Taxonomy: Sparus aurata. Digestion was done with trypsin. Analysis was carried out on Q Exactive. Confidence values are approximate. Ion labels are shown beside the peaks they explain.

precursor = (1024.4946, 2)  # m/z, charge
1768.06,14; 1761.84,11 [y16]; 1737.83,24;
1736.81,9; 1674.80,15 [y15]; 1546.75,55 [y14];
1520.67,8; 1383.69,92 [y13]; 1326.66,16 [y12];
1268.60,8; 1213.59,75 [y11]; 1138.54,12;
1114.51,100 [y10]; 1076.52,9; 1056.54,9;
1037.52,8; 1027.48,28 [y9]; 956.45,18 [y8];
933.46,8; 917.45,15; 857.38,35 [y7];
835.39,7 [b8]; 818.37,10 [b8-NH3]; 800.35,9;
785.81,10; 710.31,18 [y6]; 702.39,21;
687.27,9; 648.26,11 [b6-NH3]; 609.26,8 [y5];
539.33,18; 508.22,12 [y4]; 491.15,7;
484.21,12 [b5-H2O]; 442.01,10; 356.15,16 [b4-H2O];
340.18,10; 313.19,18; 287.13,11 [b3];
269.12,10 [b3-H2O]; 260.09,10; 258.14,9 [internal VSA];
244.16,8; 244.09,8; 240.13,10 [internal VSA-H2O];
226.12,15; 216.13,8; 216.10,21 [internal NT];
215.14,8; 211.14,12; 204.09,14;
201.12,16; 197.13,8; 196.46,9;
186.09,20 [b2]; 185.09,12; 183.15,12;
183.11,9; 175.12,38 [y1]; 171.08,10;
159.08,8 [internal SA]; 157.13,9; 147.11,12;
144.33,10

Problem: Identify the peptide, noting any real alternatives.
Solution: ANTSQYGLVSAVFTTSMDR - confident, 99%

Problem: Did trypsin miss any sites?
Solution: The peptide contains none.